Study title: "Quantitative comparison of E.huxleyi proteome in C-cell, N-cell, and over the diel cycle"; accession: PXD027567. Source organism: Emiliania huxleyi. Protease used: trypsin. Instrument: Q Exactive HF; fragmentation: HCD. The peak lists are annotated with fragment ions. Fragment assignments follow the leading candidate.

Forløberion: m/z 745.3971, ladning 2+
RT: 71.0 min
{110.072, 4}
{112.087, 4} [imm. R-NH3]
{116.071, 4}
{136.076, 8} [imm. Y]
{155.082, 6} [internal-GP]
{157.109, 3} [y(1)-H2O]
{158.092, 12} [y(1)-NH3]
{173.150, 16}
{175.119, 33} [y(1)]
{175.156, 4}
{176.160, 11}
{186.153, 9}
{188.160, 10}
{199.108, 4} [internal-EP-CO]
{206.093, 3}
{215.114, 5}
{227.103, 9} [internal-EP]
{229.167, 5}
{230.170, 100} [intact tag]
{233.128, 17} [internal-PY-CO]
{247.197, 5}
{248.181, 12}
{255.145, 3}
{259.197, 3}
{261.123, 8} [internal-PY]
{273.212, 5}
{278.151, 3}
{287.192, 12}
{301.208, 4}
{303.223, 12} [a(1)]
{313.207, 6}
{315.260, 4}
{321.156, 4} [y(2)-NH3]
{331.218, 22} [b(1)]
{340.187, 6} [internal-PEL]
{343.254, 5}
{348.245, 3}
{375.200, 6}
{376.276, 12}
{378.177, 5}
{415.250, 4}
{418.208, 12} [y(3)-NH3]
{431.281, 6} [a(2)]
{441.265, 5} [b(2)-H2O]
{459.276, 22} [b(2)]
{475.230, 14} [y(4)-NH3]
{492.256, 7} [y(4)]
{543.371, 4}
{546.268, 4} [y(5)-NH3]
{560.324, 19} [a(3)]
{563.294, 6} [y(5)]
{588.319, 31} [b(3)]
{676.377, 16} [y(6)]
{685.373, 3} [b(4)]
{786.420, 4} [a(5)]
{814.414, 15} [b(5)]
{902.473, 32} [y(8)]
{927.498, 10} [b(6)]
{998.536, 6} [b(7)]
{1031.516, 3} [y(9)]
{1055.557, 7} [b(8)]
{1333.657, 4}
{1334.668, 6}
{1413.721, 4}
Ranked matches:
* (+229.16)-TQEPELAGPYR - firm
Modifications: a TMT 6/10/11-plex tag on the N-terminus | Monoisotopic mass: 1488.7775 Da | Mass error: +1.4 ppm | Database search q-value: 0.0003 | Protein match: T-complex protein 1 subunit gamma (EHUX00137_LOCUS27321, A0A7S3WLS7) | Residues: 448-458 | Organism: Emiliania huxleyi | Order not fixed by the main ion series: P9-Y10